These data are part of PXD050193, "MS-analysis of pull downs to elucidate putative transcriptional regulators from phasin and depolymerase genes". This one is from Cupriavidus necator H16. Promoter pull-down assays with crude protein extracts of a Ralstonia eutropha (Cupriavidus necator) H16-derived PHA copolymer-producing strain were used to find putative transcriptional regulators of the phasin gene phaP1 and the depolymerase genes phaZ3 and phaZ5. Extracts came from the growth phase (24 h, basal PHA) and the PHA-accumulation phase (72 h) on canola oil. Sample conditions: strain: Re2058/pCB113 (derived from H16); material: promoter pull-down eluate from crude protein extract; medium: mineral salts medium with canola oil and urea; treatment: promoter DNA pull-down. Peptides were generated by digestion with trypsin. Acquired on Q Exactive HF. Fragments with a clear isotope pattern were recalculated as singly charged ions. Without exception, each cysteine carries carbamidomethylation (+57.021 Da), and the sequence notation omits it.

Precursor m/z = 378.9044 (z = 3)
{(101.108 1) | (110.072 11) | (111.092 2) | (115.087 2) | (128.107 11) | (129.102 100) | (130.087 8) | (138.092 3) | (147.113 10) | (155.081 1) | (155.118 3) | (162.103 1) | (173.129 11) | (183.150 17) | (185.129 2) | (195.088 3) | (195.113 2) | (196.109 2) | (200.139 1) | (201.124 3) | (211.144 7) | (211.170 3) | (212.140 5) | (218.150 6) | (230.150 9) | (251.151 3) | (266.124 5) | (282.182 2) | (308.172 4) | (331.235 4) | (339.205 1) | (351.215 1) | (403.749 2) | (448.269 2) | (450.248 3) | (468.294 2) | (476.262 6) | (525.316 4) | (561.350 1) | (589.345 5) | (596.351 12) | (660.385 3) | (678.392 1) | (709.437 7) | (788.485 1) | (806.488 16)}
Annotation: 101.108 Imm-K, 110.072 Imm-H, 129.102 y1-H2O, 130.087 y1-NH3, 147.113 y1, 173.129 a2, 200.139 y2-H2O, 201.124 b2, 218.150 y2, 266.124 int(AGH), 282.182 int(PLA), 308.172 int(GHL), 331.235 y3, 339.205 int(PLAG), 403.749 y8++, 468.294 y4, 476.262 int(PLAGH), 525.316 y5, 589.345 int(PLAGHL), 596.351 y6, 709.437 y7, 806.488 y8
Call: VTKPLAGHLAK, probability 0.99
Modified residues: none
Mass error: -0.6 ppm
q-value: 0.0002